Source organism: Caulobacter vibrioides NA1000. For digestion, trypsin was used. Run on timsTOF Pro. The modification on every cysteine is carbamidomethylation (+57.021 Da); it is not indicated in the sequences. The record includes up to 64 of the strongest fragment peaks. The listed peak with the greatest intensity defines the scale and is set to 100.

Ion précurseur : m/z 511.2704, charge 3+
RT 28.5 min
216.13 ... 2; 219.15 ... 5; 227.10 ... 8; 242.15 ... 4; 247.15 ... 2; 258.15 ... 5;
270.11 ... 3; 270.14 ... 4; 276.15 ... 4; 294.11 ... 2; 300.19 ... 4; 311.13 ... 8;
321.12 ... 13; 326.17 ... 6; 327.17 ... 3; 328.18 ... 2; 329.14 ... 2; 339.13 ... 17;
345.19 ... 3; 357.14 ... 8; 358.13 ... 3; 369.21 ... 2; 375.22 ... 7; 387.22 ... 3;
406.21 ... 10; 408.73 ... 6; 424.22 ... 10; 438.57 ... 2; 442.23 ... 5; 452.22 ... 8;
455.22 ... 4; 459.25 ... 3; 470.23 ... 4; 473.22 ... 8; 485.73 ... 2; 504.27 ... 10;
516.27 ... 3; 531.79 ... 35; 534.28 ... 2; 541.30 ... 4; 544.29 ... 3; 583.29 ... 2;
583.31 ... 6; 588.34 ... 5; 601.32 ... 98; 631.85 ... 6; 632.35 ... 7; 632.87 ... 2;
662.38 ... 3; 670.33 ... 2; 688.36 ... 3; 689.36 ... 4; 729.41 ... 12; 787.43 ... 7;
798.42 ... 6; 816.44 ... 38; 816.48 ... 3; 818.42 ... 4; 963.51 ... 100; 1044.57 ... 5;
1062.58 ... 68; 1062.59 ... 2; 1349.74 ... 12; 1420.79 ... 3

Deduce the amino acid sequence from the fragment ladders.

The neutral mass calculated from the precursor m/z 511.2704 and charge 3+ is 1530.789 Da.

y ions, from the C-terminus, starting at water plus a proton (19.018):
y2 276.15: +257.13 = maybe A + W, or E + K, or R + T; order not shown
y3 375.22: +99.07 = V
y4 504.27: +129.05 = E
y5 601.32: +97.05 = P
y6 729.41: +128.09 = K
y7 816.44: +87.03 = S
y8 963.51: +147.07 = F
y9 1062.58: +99.07 = V
y ion 1349.74: +287.16 = maybe M + R; order not shown
y ion 1420.79: +71.05 = A
From: last y ion; to: whole peptide (MH+); difference: 111.01 = an unresolved gap

b series, N-terminal end first, starting from the mass of a proton (1.007):
b ion 270.11: +269.10 = an unresolved gap
b ion 357.14: +87.03 = S
b ion 470.23: +113.09 = L/I

From b 270.11, y 1349.74 and the neutral mass: 87.05 = S

Sequence with mass gaps: <111.01>ASSLVFSKPEV<257.13>. I and L are not distinguished.

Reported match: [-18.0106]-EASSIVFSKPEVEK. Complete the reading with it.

The gap of 111.01 is [-18.0106]-E, calculated 111.032.
The gap of 257.13 is EK, calculated 257.138.
Total: 1530.793 Da calculated, 1530.789 Da from the precursor.

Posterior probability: 90%
Fragment matches: int. VF-CO 219.15 | int. PE 227.10 | int. VF 247.15 | y2-H2O 258.15 | b3 270.11 | y2 276.15 | int. SIV 300.19 | int. PEV 326.17 | b4-H2O 339.13 | b4 357.14 | y3 375.22 | int. SSIV 387.22 | y7 2+ 408.73 | a5 442.23 | b5-H2O 452.22 | int. PEVE 455.22 | b5 470.23 | y4 504.27 | y9 2+ 531.79 | y5-H2O 583.31 | y10 2+ 588.34 | y5 601.32 | y11 2+ 631.85 | y11 2+ isotope 632.35 | y6 729.41 | y7 816.44 | y8 963.51 | y9-H2O 1044.57 | y9 1062.58 | y12 1349.74 | y13 1420.79